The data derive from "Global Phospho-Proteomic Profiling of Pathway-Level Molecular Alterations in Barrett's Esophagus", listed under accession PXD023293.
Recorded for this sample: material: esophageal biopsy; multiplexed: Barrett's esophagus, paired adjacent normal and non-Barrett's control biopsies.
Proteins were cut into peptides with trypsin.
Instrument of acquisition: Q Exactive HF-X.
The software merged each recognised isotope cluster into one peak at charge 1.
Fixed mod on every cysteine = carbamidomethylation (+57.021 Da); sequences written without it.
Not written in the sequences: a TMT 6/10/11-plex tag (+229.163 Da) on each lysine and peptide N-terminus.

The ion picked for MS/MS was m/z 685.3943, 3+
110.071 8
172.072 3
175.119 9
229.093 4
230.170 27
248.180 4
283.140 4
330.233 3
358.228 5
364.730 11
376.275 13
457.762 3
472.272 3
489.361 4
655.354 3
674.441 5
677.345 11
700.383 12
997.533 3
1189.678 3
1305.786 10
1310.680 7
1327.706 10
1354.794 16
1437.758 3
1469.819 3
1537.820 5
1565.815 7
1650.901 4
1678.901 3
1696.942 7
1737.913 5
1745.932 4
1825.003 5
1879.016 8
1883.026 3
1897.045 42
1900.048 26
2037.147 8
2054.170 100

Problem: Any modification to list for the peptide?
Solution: No.

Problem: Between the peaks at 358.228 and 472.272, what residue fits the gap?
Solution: It works out to 114.044, which fits asparagine (N) (residue mass 114.043).

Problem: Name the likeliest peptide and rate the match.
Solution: {"QNLDKCYGQIK": "99%"}

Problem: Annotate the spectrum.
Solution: 230.17 (tag ion), 330.23 (a1+), 358.23 (b1+), 376.28 (y1+), 472.27 (b2+), 489.36 (y2+), 674.44 (y4+), 700.38 (b4+), 997.53 (y6+), 1354.79 (y7+), 1437.76 (b8+), 1469.82 (y8+), 1537.82 (a9+), 1565.82 (b9+), 1650.90 (a10+), 1678.90 (b10+), 1696.94 (y10+), 2054.17 (precursor+)

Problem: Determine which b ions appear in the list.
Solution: b1, b2, b4, b8, b9 and b10.

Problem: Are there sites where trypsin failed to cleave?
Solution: Count: 1. Location: after K5.